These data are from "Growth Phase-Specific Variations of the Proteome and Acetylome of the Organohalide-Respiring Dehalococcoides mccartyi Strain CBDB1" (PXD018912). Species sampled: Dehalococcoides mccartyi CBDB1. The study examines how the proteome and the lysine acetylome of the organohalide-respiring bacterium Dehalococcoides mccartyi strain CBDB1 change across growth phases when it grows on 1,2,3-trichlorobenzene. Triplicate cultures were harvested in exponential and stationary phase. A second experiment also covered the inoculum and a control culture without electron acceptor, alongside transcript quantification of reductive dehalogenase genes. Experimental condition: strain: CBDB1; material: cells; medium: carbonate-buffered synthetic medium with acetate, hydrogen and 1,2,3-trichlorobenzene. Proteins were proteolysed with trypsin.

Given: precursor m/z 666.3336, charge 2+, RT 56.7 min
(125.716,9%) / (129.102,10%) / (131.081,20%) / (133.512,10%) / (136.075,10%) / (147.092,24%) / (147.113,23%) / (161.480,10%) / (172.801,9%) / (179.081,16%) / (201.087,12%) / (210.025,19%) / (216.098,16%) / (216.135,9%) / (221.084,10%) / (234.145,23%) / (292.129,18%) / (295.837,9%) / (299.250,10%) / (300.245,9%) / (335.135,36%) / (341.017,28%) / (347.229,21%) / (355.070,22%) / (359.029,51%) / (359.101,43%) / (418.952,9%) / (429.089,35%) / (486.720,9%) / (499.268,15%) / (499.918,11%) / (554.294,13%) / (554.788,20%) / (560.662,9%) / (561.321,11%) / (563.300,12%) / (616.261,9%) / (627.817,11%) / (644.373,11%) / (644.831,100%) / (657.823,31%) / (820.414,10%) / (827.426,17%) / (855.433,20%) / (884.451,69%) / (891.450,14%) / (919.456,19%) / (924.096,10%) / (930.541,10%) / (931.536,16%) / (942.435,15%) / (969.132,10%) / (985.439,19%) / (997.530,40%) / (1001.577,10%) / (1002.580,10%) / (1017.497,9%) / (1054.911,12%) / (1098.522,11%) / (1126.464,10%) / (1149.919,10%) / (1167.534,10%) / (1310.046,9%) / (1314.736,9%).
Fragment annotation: {"y1": 147.113, "y2": 234.145, "y3": 347.229, "y5": 561.321, "y7": 827.426, "y8": 884.451, "y9": 997.530, "y9²⁺": 499.268, "y10²⁺": 563.300, "b2": 335.135, "b8": 985.439, "b9": 1098.522, "y1-H2O": 129.102, "y2-H2O": 216.135, "y10-H2O²⁺": 554.294, "y10-NH3²⁺": 554.788, "b10-H2O": 1167.534, "a1": 179.081, "precursor-NH3²⁺": 657.823, "immonium Y": 136.075}
Proposed sequence: [+43.0058]-YQLGHEVDLSK
Match confidence: more likely than not